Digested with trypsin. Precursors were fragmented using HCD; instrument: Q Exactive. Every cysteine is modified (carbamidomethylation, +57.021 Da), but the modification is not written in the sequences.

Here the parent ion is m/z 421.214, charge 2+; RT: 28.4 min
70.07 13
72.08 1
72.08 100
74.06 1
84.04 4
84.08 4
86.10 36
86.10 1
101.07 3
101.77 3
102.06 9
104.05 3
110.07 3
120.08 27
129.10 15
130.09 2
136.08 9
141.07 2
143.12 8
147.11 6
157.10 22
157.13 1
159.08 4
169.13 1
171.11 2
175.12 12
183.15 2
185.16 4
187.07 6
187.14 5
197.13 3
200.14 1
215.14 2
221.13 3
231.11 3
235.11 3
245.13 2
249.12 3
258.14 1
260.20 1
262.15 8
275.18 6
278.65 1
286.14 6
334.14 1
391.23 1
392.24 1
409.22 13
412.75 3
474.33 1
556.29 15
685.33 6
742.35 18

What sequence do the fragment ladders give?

The precursor at m/z 421.214 with charge 2+ has a neutral mass of 840.413 Da.

Series: y; read from: C-terminus; start: water plus a proton (19.018):
y1 175.12: +156.10 = R
y2 262.15: +87.03 = S
y3 409.22: +147.07 = F
y4 556.29: +147.07 = F
y5 685.33: +129.04 = E
y6 742.35: +57.02 = G
Gap from the last y ion to MH+: 99.07 = V

b ladder as read from the N-terminus, with a proton (1.007) as the base:
b? 157.10: +156.09 = possibly R, or G + V (order not shown)
b? 286.14: +129.04 = E

Calculated mass 840.413 Da; matched peptide VGEFFSR.

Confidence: 99%
Ions assigned: 175.12 (y(1)); 262.15 (y(2)); 409.22 (y(3)); 556.29 (y(4)); 278.65 (y(4)²⁺); 685.33 (y(5)); 742.35 (y(6)); 157.10 (b(2)); 286.14 (b(3)); 245.13 (y(2)-NH3); 129.10 (a(2)); 258.14 (a(3)); 159.08 (internal-GE-CO); 187.07 (internal-GE); 235.11 (internal-FS); 334.14 (internal-GEF); 72.08 (Imm-V); 84.04 (Imm-E-H2O); 102.06 (Imm-E); 120.08 (Imm-F)